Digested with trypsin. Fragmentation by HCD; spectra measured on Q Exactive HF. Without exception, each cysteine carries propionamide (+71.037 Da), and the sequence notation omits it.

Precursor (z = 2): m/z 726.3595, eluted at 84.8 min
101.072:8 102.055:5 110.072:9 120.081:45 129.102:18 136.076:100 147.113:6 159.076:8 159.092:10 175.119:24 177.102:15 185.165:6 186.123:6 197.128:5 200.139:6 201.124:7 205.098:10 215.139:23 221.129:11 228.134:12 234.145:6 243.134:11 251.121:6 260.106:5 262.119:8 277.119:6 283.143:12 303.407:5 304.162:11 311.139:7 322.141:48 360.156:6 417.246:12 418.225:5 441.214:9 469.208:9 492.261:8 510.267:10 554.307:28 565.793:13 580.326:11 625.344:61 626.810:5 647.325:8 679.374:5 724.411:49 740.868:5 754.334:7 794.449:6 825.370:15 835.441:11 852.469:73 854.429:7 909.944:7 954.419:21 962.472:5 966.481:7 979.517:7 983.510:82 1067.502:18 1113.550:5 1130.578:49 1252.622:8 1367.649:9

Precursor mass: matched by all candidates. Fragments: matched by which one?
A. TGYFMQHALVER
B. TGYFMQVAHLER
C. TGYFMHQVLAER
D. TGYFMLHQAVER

Answer: B, TGYFMQVAHLER. b and y ions that find a matching peak: 12 for A, 15 for B, 11 for C and 11 for D.

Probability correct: 99%
Ion assignments:
101.072,imm(Q)
102.055,imm(E)
110.072,imm(H)
120.081,imm(F)
136.076,imm(Y)
159.076,b2+
175.119,y1+
200.139,QV-CO internal
215.139,LE-CO internal
228.134,QV internal
243.134,LE internal
260.106,MQ internal
283.143,YF-CO internal
304.162,y2+
311.139,YF internal
322.141,b3+
417.246,y3+
418.225,y7-NH3++
441.214,a4+
469.208,b4+
492.261,y8++
554.307,y4+
565.793,y9++
625.344,y5+
647.325,y10++
724.411,y6+
835.441,y7-NH3+
852.469,y7+
966.481,y8-NH3+
983.510,y8+
1113.550,y9-NH3+
1130.578,y9+